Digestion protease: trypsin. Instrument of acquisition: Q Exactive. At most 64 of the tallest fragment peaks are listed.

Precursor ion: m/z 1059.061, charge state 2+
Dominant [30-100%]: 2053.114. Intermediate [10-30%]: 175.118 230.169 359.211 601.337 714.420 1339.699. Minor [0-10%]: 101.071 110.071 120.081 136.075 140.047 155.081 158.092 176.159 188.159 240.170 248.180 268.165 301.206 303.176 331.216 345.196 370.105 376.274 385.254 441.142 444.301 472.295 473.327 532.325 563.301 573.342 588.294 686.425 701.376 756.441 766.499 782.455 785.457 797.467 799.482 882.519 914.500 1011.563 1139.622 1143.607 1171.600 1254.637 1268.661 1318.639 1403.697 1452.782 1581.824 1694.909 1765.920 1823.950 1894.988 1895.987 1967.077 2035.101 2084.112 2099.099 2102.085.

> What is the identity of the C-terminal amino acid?
R, that is, arginine.

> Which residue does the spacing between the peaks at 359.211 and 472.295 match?
Delta = 113.084; match: leucine or isoleucine (L/I) (residue mass 113.084).

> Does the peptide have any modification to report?
Yes, record a TMT 6/10/11-plex tag on the N-terminus and oxidation on M9.

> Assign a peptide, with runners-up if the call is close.
[+229.1629]-EIEIAEQEM[+15.9949]PGLMLLR
Chance of being right: 99%

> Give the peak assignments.
101.071 -> Imm-Q | 158.092 -> y1-NH3 | 175.118 -> y1 | 230.169 -> tag ion | 268.165 -> internal-PGL | 331.216 -> a1 | 359.211 -> b1 | 444.301 -> a2 | 472.295 -> b2 | 532.325 -> y4 | 573.342 -> a3 | 601.337 -> b3 | 686.425 -> a4 | 714.420 -> b4 | 782.455 -> y7-NH3 | 785.457 -> b5 | 799.482 -> y7 | 882.519 -> y8-CH4SO | 914.500 -> b6 | 1011.563 -> y9-CH4SO | 1139.622 -> y10-CH4SO | 1143.607 -> a8 | 1171.600 -> b8 | 1254.637 -> b9-CH4SO | 1268.661 -> y11-CH4SO | 1318.639 -> b9 | 1339.699 -> y12-CH4SO | 1403.697 -> y12 | 1452.782 -> y13-CH4SO | 1581.824 -> y14-CH4SO | 1694.909 -> y15-CH4SO | 1765.920 -> b14-CH4SO

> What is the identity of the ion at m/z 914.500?
Peak m/z 914.500 -> b6: the first 6 residues (EIEIAE), charge 1+.

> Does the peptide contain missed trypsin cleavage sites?
No, none.

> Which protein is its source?
Adenosylhomocysteinase (NEMVEDRAFT_v1g192745, A7SRK8), residues 68 to 83.